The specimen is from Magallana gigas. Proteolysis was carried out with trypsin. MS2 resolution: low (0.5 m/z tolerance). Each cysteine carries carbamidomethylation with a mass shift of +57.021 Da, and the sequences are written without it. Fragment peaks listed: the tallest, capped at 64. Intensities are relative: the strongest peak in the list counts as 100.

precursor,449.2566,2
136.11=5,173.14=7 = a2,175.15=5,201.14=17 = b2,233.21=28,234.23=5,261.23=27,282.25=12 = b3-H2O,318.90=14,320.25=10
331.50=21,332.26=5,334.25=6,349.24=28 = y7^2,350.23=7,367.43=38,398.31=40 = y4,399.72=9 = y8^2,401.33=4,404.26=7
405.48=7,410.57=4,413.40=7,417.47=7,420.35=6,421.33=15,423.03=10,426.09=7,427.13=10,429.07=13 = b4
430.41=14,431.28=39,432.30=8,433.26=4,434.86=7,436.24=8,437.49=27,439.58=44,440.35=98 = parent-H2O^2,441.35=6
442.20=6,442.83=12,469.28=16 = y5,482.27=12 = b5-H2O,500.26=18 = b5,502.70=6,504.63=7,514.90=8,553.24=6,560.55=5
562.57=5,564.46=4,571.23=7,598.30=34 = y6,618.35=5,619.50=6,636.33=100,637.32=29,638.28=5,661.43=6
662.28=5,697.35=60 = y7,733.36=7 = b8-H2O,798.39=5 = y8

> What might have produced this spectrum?
#1 VTVEAPPGK (confidence 0.99)

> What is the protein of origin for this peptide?
Myosin motor domain-containing protein (A0A8W8J2Y8), residues 1397 to 1405 (shared; other genes: 9).

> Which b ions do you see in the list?
b2, b4 and b5.